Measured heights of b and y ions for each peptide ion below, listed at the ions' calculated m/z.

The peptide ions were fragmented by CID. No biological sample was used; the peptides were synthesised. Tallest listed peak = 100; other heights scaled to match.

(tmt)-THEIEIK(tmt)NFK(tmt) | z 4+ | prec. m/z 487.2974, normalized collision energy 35
#1 234.642,8 b2 2+
#2 299.163,44 b3 2+
#3 331.218,2 b1
#4 332.220,4 y4 3+
#5 355.705,27 b4 2+
#6 369.915,2 y5 3+
#7 376.276,28 y1
#8 412.929,3 y6 3+
#9 420.227,60 b5 2+
#10 437.268,73 b7 3+
#11 450.623,5 y7 3+
#12 468.277,34 b2
#13 475.282,25 b8 3+
#14 476.769,11 b6 2+
#15 493.638,1 y8 3+
#16 497.826,32 y4 2+
#17 523.344,13 y2
#18 524.305,22 b9 3+
#19 554.368,29 y5 2+
#20 597.319,29 b3
#21 618.889,100 y6 2+
#22 637.387,24 y3
#23 655.398,4 b7 2+
#24 675.431,34 y7 2+
#25 710.403,3 b4
#26 712.419,2 b8 2+
#27 739.953,6 y8 2+
#28 839.446,4 b5

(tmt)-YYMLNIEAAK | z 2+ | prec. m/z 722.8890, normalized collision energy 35
#1 289.187,22 y3
#2 323.182,3 y6 2+
#3 379.724,2 y7 2+
#4 393.234,18 b1
#5 418.230,14 y4
#6 445.244,3 y8 2+
#7 531.314,10 y5
#8 556.297,13 b2
#9 645.357,7 y6
#10 687.337,40 b3
#11 758.441,2 y7
#12 800.421,47 b4
#13 889.481,9 y8
#14 914.464,100 b5
#15 1027.548,38 b6
#16 1052.544,16 y9
#17 1156.591,63 b7
#18 1227.628,61 b8
#19 1298.665,41 b9

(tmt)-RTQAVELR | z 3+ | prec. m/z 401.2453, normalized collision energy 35
#1 175.119,6 y1
#2 244.163,1 b2 2+
#3 288.203,43 y2
#4 294.179,2 y5 2+
#5 308.192,1 b3 2+
#6 343.711,4 b4 2+
#7 358.208,1 y6 2+
#8 393.245,10 b5 2+
#9 417.246,6 y3
#10 457.766,100 b6 2+
#11 487.319,4 b2
#12 514.309,12 b7 2+
#13 516.314,7 y4
#14 587.351,2 y5

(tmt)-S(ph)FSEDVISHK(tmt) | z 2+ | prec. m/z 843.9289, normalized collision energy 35
#1 376.276,24 y1
#2 397.169,4 b1
#3 464.277,8 y6 2+
#4 513.335,13 y2
#5 544.237,3 b2
#6 572.314,1 y8 2+
#7 600.367,20 y3
#8 631.269,2 b3
#9 656.295,15 b9 2+
#10 713.451,12 y4
#11 760.312,15 b4
#12 812.519,100 y5
#13 875.339,15 b5
#14 927.546,9 y6
#15 974.407,4 b6
#16 1056.589,4 y7
#17 1087.491,9 b7
#18 1143.621,6 y8
#19 1174.523,1 b8
#20 1290.689,8 y9
#21 1311.582,4 b9

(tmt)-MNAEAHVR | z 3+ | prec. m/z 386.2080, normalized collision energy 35
#1 175.119,25 y1
#2 206.127,35 y3 2+
#3 241.645,68 y4 2+
#4 274.187,42 y2
#5 306.167,16 y5 2+
#6 341.685,19 y6 2+
#7 361.211,19 b1
#8 398.707,3 y7 2+
#9 411.246,71 y3
#10 442.218,21 b6 2+
#11 475.254,45 b2
#12 482.283,100 y4
#13 491.753,9 b7 2+
#14 546.291,71 b3
#15 611.326,18 y5
#16 675.333,44 b4
#17 682.363,1 y6
#18 746.370,16 b5

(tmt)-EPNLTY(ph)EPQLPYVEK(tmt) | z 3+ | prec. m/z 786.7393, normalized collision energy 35
#1 359.213,3 b1
#2 376.276,26 y1
#3 384.229,6 y4 2+
#4 432.755,50 y5 2+
#5 456.266,4 b2
#6 489.297,34 y6 2+
#7 505.318,33 y2
#8 553.326,2 y7 2+
#9 570.308,3 b3
#10 601.853,33 y8 2+
#11 604.387,19 y3
#12 666.374,9 y9 2+
#13 683.393,6 b4
#14 767.450,14 y4
#15 838.413,2 y11 2+
#16 864.503,100 y5
#17 894.955,2 y12 2+
#18 951.976,1 y13 2+
#19 977.587,10 y6
#20 1000.503,4 y14 2+
#21 1027.470,14 b6
#22 1105.646,2 y7
#23 1156.512,41 b7
#24 1202.698,2 y8
#25 1331.741,2 y9
#26 1381.624,9 b9
#27 1494.708,27 b10

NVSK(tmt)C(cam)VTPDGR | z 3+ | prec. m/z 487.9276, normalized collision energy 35
#1 175.119,2 y1
#2 214.119,11 b2
#3 232.140,7 y2
#4 273.138,1 y5 2+
#5 301.151,1 b3
#6 329.708,4 b4 2+
#7 347.167,1 y3
#8 402.687,3 y7 2+
#9 409.723,9 b5 2+
#10 444.220,20 y4
#11 459.257,29 b6 2+
#12 509.781,12 b7 2+
#13 545.268,39 y5
#14 581.316,11 y8 2+
#15 615.821,12 b9 2+
#16 624.832,100 y9 2+
#17 644.336,10 y6
#18 658.409,3 b4
#19 804.367,12 y7